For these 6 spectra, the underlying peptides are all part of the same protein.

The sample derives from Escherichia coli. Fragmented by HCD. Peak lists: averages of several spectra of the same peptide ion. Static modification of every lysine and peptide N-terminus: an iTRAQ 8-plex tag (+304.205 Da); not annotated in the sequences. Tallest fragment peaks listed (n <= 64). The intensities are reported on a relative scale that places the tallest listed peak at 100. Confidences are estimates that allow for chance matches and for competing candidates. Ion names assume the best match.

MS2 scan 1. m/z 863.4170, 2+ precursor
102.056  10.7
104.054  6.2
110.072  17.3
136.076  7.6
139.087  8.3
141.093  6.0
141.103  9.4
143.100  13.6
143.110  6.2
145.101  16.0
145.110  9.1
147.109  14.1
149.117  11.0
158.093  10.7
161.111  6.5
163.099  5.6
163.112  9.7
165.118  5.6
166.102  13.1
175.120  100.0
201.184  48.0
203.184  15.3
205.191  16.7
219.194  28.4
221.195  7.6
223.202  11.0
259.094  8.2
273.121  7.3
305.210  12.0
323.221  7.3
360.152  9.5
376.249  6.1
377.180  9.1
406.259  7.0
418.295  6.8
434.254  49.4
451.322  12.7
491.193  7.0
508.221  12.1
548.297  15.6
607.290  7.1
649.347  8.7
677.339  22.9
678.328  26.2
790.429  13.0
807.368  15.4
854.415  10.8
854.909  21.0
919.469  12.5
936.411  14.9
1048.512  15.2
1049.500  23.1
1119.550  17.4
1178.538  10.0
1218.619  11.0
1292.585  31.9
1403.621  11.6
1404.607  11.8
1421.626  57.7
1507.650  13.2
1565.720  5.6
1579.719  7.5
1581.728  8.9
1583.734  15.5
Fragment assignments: y1 at 175.120, y3 at 377.180, y4 at 508.221, y5 at 607.290, y6 at 678.328, y7 at 807.368, y8 at 936.411, y9 at 1049.500, y10 at 1178.538, y11 at 1292.585, b1 at 434.254, b2 at 548.297, b3 at 677.339, b4 at 790.429, b5 at 919.469, b6 at 1048.512, b7 at 1119.550, b8 at 1218.619, y1-NH3 at 158.093, y2-NH3 at 273.121, y3-NH3 at 360.152, y4-NH3 at 491.193, a1 at 406.259, a3 at 649.347, precursor-H2O²⁺ at 854.415, precursor-NH3²⁺ at 854.909, internal-EE at 259.094, E immonium at 102.056, M immonium at 104.054, whole tag at 305.210
Call: ENELEEAVMSDR 99%

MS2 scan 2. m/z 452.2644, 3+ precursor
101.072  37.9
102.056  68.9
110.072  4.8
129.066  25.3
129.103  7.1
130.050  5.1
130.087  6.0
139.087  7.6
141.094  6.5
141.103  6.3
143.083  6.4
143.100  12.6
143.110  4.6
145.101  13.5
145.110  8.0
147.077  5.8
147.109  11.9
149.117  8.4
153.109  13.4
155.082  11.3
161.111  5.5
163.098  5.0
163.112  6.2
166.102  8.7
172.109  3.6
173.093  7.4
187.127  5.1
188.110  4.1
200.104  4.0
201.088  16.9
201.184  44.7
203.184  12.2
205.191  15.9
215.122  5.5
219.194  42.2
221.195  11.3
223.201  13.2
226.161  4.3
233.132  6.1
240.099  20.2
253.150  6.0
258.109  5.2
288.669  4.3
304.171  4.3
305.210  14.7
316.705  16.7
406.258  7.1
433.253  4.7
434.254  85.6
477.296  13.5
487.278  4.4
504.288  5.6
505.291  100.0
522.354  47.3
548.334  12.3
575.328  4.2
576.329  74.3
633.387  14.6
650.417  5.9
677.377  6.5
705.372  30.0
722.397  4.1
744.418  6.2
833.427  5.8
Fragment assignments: y1²⁺ at 226.161, y2 at 522.354, y3 at 650.417, b1 at 434.254, b2 at 505.291, b3 at 576.329, b4 at 705.372, b5 at 833.427, y3-NH3 at 633.387, b2-H2O at 487.278, a1 at 406.258, a2 at 477.296, a3 at 548.334, a4 at 677.377, internal-AA at 143.083, internal-QA-CO at 172.109, internal-AE-CO at 173.093, internal-QA at 200.104, internal-AE at 201.088, internal-EQ-H2O at 240.099, internal-EQ at 258.109, Q immonium at 101.072, E immonium at 102.056, whole tag at 305.210
Call: EAAEQAK 99%

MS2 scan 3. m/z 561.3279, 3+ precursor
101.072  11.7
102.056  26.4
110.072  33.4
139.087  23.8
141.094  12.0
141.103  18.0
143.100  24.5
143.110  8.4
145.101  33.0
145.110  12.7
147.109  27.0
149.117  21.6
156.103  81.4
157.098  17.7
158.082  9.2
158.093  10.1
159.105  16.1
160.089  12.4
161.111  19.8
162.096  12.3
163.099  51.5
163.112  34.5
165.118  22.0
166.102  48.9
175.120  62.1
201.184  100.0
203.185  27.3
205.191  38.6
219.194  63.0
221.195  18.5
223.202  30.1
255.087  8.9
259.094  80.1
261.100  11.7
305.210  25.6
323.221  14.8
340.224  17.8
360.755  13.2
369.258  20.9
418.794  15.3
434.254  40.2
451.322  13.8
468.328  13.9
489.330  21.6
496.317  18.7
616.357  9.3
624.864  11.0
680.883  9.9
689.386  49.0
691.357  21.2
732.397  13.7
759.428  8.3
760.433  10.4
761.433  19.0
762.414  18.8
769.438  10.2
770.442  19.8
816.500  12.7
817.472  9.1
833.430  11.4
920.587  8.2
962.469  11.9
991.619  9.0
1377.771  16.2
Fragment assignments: y1 at 175.120, y3²⁺ at 360.755, y5 at 920.587, y6 at 991.619, y6²⁺ at 496.317, y8²⁺ at 624.864, b1 at 434.254, b3 at 691.357, b5 at 833.430, b6 at 962.469, y1-NH3 at 158.093, y8-NH3²⁺ at 616.357, Q immonium at 101.072, E immonium at 102.056, whole tag at 305.210
Call: EQEAAELKR 99%

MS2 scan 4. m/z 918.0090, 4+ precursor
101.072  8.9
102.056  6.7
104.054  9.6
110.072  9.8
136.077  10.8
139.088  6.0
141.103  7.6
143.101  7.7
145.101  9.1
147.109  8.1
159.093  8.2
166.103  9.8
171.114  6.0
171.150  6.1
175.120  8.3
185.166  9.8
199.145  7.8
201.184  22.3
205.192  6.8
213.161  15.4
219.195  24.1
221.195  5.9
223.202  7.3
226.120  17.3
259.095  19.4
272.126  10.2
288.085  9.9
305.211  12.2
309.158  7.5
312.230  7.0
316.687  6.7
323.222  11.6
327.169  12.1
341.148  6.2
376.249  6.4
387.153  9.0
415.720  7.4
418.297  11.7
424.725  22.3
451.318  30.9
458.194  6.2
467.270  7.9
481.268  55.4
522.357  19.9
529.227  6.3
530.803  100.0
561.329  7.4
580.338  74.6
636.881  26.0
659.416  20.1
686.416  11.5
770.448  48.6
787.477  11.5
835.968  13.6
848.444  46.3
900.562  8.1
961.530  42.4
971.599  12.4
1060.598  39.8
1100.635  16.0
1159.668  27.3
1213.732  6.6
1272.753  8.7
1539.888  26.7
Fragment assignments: y1 at 451.318, y2 at 522.357, y3 at 659.416, y4 at 787.477, y5 at 900.562, y6 at 971.599, y7 at 1100.635, y8 at 1213.732, y11 at 1539.888, y11²⁺ at 770.448, y12²⁺ at 835.968, b3 at 561.329, b6 at 848.444, b7 at 961.530, b8 at 1060.598, b9 at 1159.668, b10 at 1272.753, internal-DGV at 272.126, internal-DDG at 288.085, internal-PQT-H2O at 309.158, internal-IVV at 312.230, internal-PQT at 327.169, internal-DDGV at 387.153, Q immonium at 101.072, E immonium at 102.056, M immonium at 104.054, H immonium at 110.072, whole tag at 305.211
Call: GAQATDIVVLVVAADDGVMPQTIEAIQHAK 99%

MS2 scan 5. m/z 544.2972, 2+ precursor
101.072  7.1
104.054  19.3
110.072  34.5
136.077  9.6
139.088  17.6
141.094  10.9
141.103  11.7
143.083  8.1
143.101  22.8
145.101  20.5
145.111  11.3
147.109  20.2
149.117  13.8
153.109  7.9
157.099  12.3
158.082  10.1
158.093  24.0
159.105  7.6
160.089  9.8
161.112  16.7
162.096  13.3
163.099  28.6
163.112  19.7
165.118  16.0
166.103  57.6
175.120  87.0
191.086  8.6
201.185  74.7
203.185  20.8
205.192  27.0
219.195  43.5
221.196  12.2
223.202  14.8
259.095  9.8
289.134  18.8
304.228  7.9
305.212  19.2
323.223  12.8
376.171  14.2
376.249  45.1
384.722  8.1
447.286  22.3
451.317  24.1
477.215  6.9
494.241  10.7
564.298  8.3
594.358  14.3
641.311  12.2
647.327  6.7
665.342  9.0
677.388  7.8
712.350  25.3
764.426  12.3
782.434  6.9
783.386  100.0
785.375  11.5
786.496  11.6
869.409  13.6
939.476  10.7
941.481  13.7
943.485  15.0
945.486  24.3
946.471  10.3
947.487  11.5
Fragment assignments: y1 at 175.120, y4 at 494.241, y5 at 641.311, y6 at 712.350, b1 at 376.249, b2 at 447.286, b3 at 594.358, b5 at 782.434, y1-NH3 at 158.093, y2-NH3 at 289.134, y3-NH3 at 376.171, y4-NH3 at 477.215, b4-H2O at 677.388, b5-H2O at 764.426, M immonium at 104.054, whole tag at 305.212
Call: AAFTSMR 99%

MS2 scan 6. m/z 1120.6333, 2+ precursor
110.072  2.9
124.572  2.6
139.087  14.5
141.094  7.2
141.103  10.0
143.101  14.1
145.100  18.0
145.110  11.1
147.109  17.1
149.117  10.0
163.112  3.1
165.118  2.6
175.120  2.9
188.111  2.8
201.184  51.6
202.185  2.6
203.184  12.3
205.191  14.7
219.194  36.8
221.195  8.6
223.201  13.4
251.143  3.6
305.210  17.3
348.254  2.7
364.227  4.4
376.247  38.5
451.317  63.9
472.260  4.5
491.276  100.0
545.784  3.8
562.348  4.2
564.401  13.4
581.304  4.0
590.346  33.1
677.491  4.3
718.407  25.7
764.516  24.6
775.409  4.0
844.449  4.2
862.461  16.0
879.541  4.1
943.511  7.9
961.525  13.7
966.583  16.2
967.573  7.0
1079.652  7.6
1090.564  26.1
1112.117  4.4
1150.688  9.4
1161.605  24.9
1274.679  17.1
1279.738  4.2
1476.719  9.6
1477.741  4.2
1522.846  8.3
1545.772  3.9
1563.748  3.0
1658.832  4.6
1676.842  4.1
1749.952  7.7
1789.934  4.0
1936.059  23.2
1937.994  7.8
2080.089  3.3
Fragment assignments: y1 at 451.317, y2 at 564.401, y3 at 677.491, y4 at 764.516, y5 at 879.541, y6 at 966.583, y7 at 1079.652, y8 at 1150.688, y9 at 1279.738, y12 at 1522.846, y14 at 1749.952, b1 at 376.247, b2 at 491.276, b3 at 590.346, b4 at 718.407, b5 at 775.409, b6 at 862.461, b7 at 961.525, b8 at 1090.564, b9 at 1161.605, b10 at 1274.679, b12 at 1476.719, b13 at 1563.748, b14 at 1676.842, b15 at 1789.934, b6-H2O at 844.449, b7-H2O at 943.511, b13-H2O at 1545.772, b14-H2O at 1658.832, a1 at 348.254, a3 at 562.348, precursor-NH3²⁺ at 1112.117, whole tag at 305.210, y6 isotope at 967.573, b12 isotope at 1477.741
Call: ADVQGSVEAISDSLLK 99%

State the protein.
Translation initiation factor IF-2 (infB, P0A705).

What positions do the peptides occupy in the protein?
EAAEQAK (135-141), EQEAAELKR (177-185), ENELEEAVMSDR (370-381), AAFTSMR (449-455), GAQATDIVVLVVAADDGVMPQTIEAIQHAK (458-487), ADVQGSVEAISDSLLK (695-710).

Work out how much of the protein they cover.
9% coverage, from 81 of 890 residues.